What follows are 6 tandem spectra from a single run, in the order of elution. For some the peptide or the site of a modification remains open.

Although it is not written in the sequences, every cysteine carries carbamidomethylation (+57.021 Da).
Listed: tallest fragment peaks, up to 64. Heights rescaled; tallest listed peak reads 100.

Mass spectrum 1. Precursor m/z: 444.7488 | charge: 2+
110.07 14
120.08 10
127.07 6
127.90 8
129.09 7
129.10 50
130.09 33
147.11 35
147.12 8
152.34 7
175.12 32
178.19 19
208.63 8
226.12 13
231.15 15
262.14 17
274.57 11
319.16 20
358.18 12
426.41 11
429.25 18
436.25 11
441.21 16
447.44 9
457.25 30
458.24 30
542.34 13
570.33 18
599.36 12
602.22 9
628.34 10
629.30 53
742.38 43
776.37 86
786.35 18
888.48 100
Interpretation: RSNVLGDK
Chance of being right: 98%
Molecular formula: C36H65N13O13 | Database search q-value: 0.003 | Precursor neutral mass: 887.483 Da
Assigned peaks:
* 147.11 = y1
* 262.14 = y2
* 319.16 = y3
* 358.18 = b3
* 457.25 = b4
* 570.33 = b5
* 742.38 = b7
* 129.10 = y1-H2O
* 130.09 = y1-NH3
* 429.25 = a4
* 542.34 = a5
* 888.48 = p

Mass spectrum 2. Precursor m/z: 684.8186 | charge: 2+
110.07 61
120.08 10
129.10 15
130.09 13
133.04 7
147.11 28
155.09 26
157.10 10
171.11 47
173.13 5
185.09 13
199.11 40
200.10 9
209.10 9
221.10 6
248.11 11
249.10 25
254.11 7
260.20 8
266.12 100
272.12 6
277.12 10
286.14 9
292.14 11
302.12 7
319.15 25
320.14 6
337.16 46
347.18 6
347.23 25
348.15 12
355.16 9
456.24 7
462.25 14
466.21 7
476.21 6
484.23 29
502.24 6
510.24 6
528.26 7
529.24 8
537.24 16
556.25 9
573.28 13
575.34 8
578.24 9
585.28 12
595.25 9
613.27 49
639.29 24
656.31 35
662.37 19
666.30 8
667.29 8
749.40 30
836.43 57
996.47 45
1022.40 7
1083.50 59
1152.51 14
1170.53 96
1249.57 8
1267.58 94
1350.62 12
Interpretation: TPSSCSSSLDSIK
Chance of being right: 99%
Molecular formula: C54H93N15O24S | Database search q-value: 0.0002 | Precursor neutral mass: 1367.623 Da
Assigned peaks:
* 147.11 = y1
* 260.20 = y2
* 347.23 = y3
* 462.25 = y4
* 575.34 = y5
* 662.37 = y6
* 749.40 = y7
* 836.43 = y8
* 996.47 = y9
* 1083.50 = y10
* 1170.53 = y11
* 1267.58 = y12
* 199.11 = b2
* 286.14 = b3
* 1022.40 = b10
* 129.10 = y1-H2O
* 130.09 = y1-NH3
* 1152.51 = y11-H2O
* 1249.57 = y12-H2O
* 355.16 = b4-H2O
* 171.11 = a2
* 157.10 = int. PS-CO
* 185.09 = int. PS
* 254.11 = int. PSS-H2O
* 272.12 = int. PSS
* 133.04 = immonium C(cam)

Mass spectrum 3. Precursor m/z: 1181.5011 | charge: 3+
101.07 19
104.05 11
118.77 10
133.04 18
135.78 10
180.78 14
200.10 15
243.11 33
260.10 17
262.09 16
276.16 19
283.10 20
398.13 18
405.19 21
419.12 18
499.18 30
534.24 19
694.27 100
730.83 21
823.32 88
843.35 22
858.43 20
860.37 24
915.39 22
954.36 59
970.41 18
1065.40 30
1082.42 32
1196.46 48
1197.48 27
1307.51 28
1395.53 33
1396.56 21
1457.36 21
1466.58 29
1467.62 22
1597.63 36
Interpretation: QGNDTDKTQGAQTCVANGVMAAQNQMECEEEK
Chance of being right: 90%
Molecular formula: C137H224N44O58S4 | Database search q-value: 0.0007 | Precursor neutral mass: 3541.481 Da
Assigned peaks:
* 276.16 = y2
* 405.19 = y3
* 534.24 = y4
* 694.27 = y5
* 823.32 = y6
* 954.36 = y7
* 1082.42 = y8
* 1196.46 = y9
* 1395.53 = y11
* 1466.58 = y12
* 1597.63 = y13
* 860.37 = b8
* 1065.40 = y8-NH3
* 1307.51 = y10-NH3
* 283.10 = b3-NH3
* 398.13 = b4-NH3
* 499.18 = b5-NH3
* 843.35 = b8-NH3
* 970.41 = b9-H2O
* 915.39 = b18-NH3 2+
* 101.07 = a1
* 200.10 = int. AQ
* 243.11 = int. QN
* 260.10 = int. CV
* 262.09 = int. TC
* 419.12 = int. ECE
* 104.05 = immonium M
* 133.04 = immonium C(cam)

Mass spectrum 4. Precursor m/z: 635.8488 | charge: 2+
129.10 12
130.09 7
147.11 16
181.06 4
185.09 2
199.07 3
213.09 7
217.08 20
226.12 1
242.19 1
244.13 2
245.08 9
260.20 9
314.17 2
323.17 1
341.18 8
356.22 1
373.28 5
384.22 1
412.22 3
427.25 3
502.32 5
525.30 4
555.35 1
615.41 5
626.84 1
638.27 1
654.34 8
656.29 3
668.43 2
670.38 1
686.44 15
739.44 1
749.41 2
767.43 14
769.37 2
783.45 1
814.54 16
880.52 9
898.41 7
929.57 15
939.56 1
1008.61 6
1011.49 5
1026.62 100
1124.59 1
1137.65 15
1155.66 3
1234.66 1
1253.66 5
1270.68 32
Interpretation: DEPDKAIELLK
Chance of being right: 99%
Molecular formula: C56H95N13O20 | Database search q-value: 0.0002 | Precursor neutral mass: 1269.683 Da
Assigned peaks:
* 147.11 = y1
* 260.20 = y2
* 373.28 = y3
* 502.32 = y4
* 615.41 = y5
* 686.44 = y6
* 814.54 = y7
* 929.57 = y8
* 1026.62 = y9
* 1155.66 = y10
* 245.08 = b2
* 656.29 = b6
* 769.37 = b7
* 898.41 = b8
* 1011.49 = b9
* 129.10 = y1-H2O
* 130.09 = y1-NH3
* 242.19 = y2-H2O
* 668.43 = y6-H2O
* 1008.61 = y9-H2O
* 1137.65 = y10-H2O
* 638.27 = b6-H2O
* 217.08 = a2
* 626.84 = p-H2O 2+
* 185.09 = int. PD-CO
* 213.09 = int. PD
* 244.13 = int. DK
* 314.17 = int. AIE
* 341.18 = int. PDK
* 356.22 = int. IEL
* 412.22 = int. PDKA
* 427.25 = int. AIEL
* 525.30 = int. PDKAI
* 654.34 = int. PDKAIE

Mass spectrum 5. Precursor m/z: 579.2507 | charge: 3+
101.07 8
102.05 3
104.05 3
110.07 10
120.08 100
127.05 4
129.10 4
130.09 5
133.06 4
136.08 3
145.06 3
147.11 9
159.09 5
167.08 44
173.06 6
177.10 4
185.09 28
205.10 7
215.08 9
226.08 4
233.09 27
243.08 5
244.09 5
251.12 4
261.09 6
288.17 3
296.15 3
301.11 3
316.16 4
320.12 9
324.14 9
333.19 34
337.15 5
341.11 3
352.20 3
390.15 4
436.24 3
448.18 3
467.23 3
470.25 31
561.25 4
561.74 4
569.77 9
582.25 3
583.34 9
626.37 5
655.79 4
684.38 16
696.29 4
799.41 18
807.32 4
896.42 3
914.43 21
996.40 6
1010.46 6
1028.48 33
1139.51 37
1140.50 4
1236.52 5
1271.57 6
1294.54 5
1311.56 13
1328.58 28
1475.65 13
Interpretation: EMFGDQNDDTLHWK
Chance of being right: 99%
Molecular formula: C75H106N20O26S | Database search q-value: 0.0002 | Precursor neutral mass: 1734.730 Da
Assigned peaks:
* 147.11 = y1
* 333.19 = y2
* 470.25 = y3
* 583.34 = y4
* 684.38 = y5
* 799.41 = y6
* 914.43 = y7
* 1028.48 = y8
* 1271.57 = y10
* 1328.58 = y11
* 1475.65 = y12
* 261.09 = b2
* 129.10 = y1-H2O
* 130.09 = y1-NH3
* 316.16 = y2-NH3
* 896.42 = y7-H2O
* 1010.46 = y8-H2O
* 1139.51 = y9-NH3
* 569.77 = y9-H2O 2+
* 1311.56 = y11-NH3
* 655.79 = y11-H2O 2+
* 243.08 = b2-H2O
* 390.15 = b3-H2O
* 102.05 = a1
* 233.09 = a2
* 145.06 = int. GD-CO
* 173.06 = int. GD
* 177.10 = int. FG-CO
* 205.10 = int. FG
* 244.09 = int. DQ
* 296.15 = int. HW-CO
* 301.11 = int. GDQ
* 320.12 = int. FGD
* 324.14 = int. HW
* 352.20 = int. TLH
* 448.18 = int. FGDQ
* 467.23 = int. DTLH
* 101.07 = immonium Q
* 104.05 = immonium M
* 110.07 = immonium H
* 120.08 = immonium F
* 159.09 = immonium W

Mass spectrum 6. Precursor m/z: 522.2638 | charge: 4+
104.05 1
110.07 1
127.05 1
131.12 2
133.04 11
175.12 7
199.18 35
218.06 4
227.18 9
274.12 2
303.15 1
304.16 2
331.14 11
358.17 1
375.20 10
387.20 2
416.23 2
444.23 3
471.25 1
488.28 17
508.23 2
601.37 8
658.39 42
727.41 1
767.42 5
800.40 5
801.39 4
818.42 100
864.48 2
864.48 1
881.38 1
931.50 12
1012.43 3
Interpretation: MGNLHTWDGPLPPSWHIK
Chance of being right: 60%
Other possibilities: another sequence or form 40%
Precursor neutral mass: 2085.026 Da
Assigned peaks:
* 767.42 = y6
* 864.48 = y7
* 416.23 = y11 3+
* 1012.43 = b9
* 104.05 = immonium M
* 110.07 = immonium H

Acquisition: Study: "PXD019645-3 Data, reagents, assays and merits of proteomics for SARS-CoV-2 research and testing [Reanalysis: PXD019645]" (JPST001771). Sample conditions: material: cells. Cleavage enzyme: trypsin. The data come from Orbitrap Fusion Lumos.